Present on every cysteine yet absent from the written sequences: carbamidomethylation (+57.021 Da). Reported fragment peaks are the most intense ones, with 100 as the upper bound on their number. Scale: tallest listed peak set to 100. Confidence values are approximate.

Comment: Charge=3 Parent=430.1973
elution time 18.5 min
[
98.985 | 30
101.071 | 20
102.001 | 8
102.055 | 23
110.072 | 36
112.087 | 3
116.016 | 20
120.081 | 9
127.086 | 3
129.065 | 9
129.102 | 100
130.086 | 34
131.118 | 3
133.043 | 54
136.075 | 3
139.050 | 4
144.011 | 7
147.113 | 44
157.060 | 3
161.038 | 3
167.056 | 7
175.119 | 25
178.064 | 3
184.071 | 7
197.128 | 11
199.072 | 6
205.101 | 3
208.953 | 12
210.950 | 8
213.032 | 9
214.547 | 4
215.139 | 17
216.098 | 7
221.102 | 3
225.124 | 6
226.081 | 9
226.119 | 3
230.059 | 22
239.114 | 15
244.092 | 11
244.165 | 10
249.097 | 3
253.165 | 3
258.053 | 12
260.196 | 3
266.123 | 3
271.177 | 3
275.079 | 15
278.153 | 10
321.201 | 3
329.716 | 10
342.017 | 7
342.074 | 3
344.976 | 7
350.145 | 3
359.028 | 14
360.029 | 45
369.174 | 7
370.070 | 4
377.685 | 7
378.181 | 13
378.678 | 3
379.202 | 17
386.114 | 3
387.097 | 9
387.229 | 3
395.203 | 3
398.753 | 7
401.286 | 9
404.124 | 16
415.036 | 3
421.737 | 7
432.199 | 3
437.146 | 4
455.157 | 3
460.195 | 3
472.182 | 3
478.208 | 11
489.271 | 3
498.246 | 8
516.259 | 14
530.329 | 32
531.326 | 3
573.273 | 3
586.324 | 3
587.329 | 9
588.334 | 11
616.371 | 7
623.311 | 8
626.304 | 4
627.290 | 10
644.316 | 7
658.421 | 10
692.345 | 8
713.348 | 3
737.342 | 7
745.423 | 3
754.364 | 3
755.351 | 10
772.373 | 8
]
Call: CNELQQHTMK
Confidence in the match: 0.99
Molecular formula: C51H85N17O18S2 | Theoretical neutral mass: 1287.5700 Da | Error: +0.1 ppm | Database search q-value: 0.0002 | Source protein: Uncharacterized protein (DPMN_167084, A0A9D4EY43) | Taxon: Dreissena polymorpha | Order not fixed by the main ion series: C1-N2
What each peak is:
imm(Q): 101.071
imm(E): 102.055
imm(H): 110.072
y1-H2O: 129.102
y1-NH3: 130.086
a1: 133.043
y1: 147.113
b2-NH3: 258.053
b2: 275.079
y2: 278.153
y6-H2O^2: 377.685
y6-NH3^2: 378.181
y3: 379.202
b3-H2O: 386.114
b3-NH3: 387.097
b3: 404.124
y4-H2O: 498.246
y4: 516.259
y5-H2O: 626.304
y5-NH3: 627.290
y5: 644.316
y6-H2O: 754.364
y6-NH3: 755.351
y6: 772.373

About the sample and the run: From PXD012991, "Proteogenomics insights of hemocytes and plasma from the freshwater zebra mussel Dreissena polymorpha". Species sampled: Dreissena polymorpha. The proteins underwent trypsin digestion. Instrument = Q Exactive.